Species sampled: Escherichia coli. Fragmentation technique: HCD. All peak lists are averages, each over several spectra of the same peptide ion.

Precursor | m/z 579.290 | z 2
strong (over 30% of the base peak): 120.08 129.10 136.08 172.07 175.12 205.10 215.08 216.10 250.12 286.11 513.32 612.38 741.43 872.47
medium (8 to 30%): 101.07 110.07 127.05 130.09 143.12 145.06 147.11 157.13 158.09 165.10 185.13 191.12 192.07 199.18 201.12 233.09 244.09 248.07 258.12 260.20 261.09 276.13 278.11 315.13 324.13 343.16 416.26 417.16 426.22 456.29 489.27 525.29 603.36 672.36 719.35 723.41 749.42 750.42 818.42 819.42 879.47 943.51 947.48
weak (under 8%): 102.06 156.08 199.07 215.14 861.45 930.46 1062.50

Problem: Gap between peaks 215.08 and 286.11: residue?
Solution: The spacing of 71.03 matches alanine (A), whose residue mass is 71.04.

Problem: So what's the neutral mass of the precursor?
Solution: The neutral mass is 1156.565 Da, from (m/z − 1.00728) × 2.

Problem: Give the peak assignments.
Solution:
175.12  y1 +R
456.29  y4 +PLA
513.32  y5 +G
612.38  y6 +V
741.43  y7 +E
872.47  y8 +M
943.51  y9 +A
215.08  b2 +[Carbamyl]-GN
286.11  b3 +A
417.16  b4 +M
158.09  y1-NH3
723.41  y7-H2O
258.12  a3
102.06  immonium E

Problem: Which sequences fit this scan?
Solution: [Carbamyl]-GNAMEVGPLAR (confidence 0.99)

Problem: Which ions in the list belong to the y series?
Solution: y1, y4, y5, y6, y7, y8 and y9.